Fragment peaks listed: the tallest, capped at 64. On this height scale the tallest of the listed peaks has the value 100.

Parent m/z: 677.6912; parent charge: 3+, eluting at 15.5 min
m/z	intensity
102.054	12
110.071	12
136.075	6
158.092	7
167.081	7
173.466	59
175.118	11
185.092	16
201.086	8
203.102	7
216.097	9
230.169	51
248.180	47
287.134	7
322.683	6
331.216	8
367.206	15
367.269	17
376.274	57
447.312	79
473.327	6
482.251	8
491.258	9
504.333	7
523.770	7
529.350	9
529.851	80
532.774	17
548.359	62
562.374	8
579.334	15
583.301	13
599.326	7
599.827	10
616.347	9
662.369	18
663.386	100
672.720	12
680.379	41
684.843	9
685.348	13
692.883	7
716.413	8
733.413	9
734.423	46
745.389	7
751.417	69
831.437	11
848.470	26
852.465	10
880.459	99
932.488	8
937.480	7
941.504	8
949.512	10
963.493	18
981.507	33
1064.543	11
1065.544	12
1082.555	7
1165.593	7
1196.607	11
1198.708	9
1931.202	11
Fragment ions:
y1+	376.274
y2+	447.312
y3+	548.359
y4+	663.386
y5+	734.423
y6+	848.470
y7+	949.512
b1+	331.216
b3+	579.334
b4+	680.379
b5+	751.417
b6+	880.459
b7+	981.507
b8+	1082.555
y5-H2O+	716.413
y6-NH3+	831.437
y7-NH3+	932.488
b4-H2O+	662.369
b5-H2O+	733.413
b7-H2O+	963.493
b8-H2O+	1064.543
b9-H2O+	1165.593
a6+	852.465
int(TT-H2O)	185.092
int(AE)	201.086
int(TT)	203.102
int(TN)	216.097
int(TNA)	287.134
immonium E	102.054
whole tag	230.169
b8-H2O+ isotope	1065.544
Possible sequences:
1) [+229.1629]-TFTTAETTTNAN[+0.9840]TAK[+229.1629] [0.99]
Elemental formula: C81[13C]8H145N19[15N]2O32 | Theoretical neutral mass: 2030.0574 Da | Mass error: -2.7 ppm | Intensity explained: 65% | Measured neutral mass: 2030.052 Da | Order taken from the database: F2-T3

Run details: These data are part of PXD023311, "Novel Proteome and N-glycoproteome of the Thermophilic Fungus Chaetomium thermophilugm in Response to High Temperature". Species: Thermochaetoides thermophila. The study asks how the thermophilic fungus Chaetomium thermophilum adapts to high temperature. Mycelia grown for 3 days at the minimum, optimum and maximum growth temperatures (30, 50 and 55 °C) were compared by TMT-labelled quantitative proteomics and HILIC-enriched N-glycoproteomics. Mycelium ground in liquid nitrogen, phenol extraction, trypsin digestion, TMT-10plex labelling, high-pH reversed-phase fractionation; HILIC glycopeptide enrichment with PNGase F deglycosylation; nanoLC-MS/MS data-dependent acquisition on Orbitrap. The sample: strain: CGMCC 3.17990; material: mycelium; medium: CCM medium; time: 3 days growth; temperature: 30, 50 and 55 °C mixed in one TMT set; fraction: 12. The proteins had been digested by trypsin. The measurements used Q Exactive Plus as the mass spectrometer and HCD for fragmentation.